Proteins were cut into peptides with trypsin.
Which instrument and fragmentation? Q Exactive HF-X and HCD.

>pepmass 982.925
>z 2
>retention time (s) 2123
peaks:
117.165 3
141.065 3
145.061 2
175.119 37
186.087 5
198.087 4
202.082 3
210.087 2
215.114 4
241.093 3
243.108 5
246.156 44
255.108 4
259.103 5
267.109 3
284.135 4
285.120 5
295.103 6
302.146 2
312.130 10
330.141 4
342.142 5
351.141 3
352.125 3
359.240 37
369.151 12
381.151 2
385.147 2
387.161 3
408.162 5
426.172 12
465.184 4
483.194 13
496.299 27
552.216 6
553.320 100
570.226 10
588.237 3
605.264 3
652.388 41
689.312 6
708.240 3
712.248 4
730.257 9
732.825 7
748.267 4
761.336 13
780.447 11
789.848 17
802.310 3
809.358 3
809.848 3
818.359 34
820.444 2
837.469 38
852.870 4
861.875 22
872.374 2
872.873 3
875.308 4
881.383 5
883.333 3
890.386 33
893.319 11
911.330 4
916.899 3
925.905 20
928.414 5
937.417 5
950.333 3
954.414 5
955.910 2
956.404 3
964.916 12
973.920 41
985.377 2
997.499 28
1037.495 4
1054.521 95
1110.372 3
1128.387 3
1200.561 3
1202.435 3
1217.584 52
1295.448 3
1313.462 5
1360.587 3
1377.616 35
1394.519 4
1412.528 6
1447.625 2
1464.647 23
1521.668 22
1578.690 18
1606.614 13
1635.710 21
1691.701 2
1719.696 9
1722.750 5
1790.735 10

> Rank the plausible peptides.
* GGAGSGGGSC[Carbamidomethyl]YGC[Carbamidomethyl]GQVGHLAR - 99%

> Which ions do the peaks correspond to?
553.320 y(5), 1054.521 y(10), 1217.584 y(11), 246.156 y(2), 973.920 p-H2O++, 652.388 y(6), 837.469 y(8), 359.240 y(3), 175.119 y(1), 1377.616 y(12), 818.359 y(16)++, 890.386 y(18)++, 997.499 y(9), 496.299 y(4), 1464.647 y(13), 861.875 y(17)++, 1521.668 y(14), 1635.710 y(16), 925.905 y(19)++, 1578.690 y(15), 789.848 y(15)++, 1606.614 b(18), 761.336 y(14)++, 483.194 b(8)-H2O, 369.151 b(6)-H2O, 426.172 b(7)-H2O, 780.447 y(7), 893.319 b(11)-H2O, 312.130 b(5)-H2O, 1790.735 b(20), 570.226 b(9)-H2O, 1719.696 b(19), 730.257 b(10)-H2O, 732.825 y(13)++, 1412.528 b(16), 689.312 y(12)++, 954.414 y(20)++, 243.108 b(4), 1313.462 b(15), 1722.750 y(17), 186.087 b(3), 259.103 int GSGG, 881.383 y(18)-H2O++, 330.141 b(5), 1394.519 b(16)-H2O, 852.870 y(17)-H2O++, 1037.495 y(10)-NH3, 911.330 b(11), 748.267 b(10), 215.114 a(4), 950.333 b(12)-H2O, 1295.448 b(15)-H2O, 1110.372 b(13)-H2O, 1128.387 b(13), 202.082 int GSG, 387.161 b(6), 809.358 y(16)-H2O++, 809.848 y(16)-NH3++, 883.333 a(11), 588.237 b(9), 1360.587 y(12)-NH3, 916.899 y(19)-H2O++, 1200.561 y(11)-NH3, 1447.625 y(13)-NH3, 1691.701 a(19), 820.444 y(8)-NH3, 302.146 a(5), 145.061 int GS

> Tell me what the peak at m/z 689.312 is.
m/z 689.312 is labelled y(12)++, which refers to the last 12 residues (CYGCGQVGHLAR), charge 2+.